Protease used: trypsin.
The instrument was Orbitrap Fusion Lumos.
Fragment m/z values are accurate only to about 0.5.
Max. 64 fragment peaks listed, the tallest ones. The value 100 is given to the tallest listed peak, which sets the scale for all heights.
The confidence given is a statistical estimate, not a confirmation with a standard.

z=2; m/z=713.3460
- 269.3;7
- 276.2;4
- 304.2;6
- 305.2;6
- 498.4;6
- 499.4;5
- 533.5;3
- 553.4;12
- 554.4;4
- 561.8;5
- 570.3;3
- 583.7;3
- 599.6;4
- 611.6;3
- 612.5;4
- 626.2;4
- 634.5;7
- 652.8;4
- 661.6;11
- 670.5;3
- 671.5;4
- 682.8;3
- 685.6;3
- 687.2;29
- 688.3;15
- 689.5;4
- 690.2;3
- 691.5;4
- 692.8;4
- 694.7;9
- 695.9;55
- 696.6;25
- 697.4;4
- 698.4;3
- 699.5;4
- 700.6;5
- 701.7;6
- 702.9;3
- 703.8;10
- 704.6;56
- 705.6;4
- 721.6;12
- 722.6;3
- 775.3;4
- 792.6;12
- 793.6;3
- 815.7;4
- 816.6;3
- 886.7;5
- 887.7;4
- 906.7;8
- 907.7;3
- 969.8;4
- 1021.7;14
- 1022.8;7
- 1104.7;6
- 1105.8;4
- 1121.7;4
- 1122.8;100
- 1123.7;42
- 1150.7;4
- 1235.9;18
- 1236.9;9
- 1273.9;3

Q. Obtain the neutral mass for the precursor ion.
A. It comes to 1424.677 Da, via (m/z − 1.00728) × 2.

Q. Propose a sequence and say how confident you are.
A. W(kyn)LTDNASTEVASK
Probability correct: 90%
Other contenders: none in contention

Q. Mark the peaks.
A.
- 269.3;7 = ?
- 276.2;4 = ?
- 304.2;6 = b(2)
- 305.2;6 = y(3)
- 498.4;6 = ?
- 499.4;5 = ?
- 533.5;3 = y(5)
- 553.4;12 = ?
- 554.4;4 = ?
- 561.8;5 = ?
- 570.3;3 = ?
- 583.7;3 = ?
- 599.6;4 = ?
- 611.6;3 = ?
- 612.5;4 = ?
- 626.2;4 = ?
- 634.5;7 = ?
- 652.8;4 = ?
- 661.6;11 = ?
- 670.5;3 = ?
- 671.5;4 = ?
- 682.8;3 = ?
- 685.6;3 = ?
- 687.2;29 = ?
- 688.3;15 = ?
- 689.5;4 = ?
- 690.2;3 = ?
- 691.5;4 = ?
- 692.8;4 = ?
- 694.7;9 = ?
- 695.9;55 = ?
- 696.6;25 = ?
- 697.4;4 = ?
- 698.4;3 = ?
- 699.5;4 = ?
- 700.6;5 = ?
- 701.7;6 = ?
- 702.9;3 = ?
- 703.8;10 = ?
- 704.6;56 = p-H2O 2+
- 705.6;4 = ?
- 721.6;12 = y(7)
- 722.6;3 = y(7) isotope
- 775.3;4 = ?
- 792.6;12 = y(8) or b(7)
- 793.6;3 = ?
- 815.7;4 = ?
- 816.6;3 = ?
- 886.7;5 = ?
- 887.7;4 = ?
- 906.7;8 = y(9)
- 907.7;3 = y(9) isotope
- 969.8;4 = ?
- 1021.7;14 = y(10)
- 1022.8;7 = ?
- 1104.7;6 = ?
- 1105.8;4 = ?
- 1121.7;4 = b(10)
- 1122.8;100 = y(11)
- 1123.7;42 = y(11) isotope
- 1150.7;4 = ?
- 1235.9;18 = y(12)
- 1236.9;9 = y(12) isotope
- 1273.9;3 = ?

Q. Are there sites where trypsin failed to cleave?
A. No missed sites.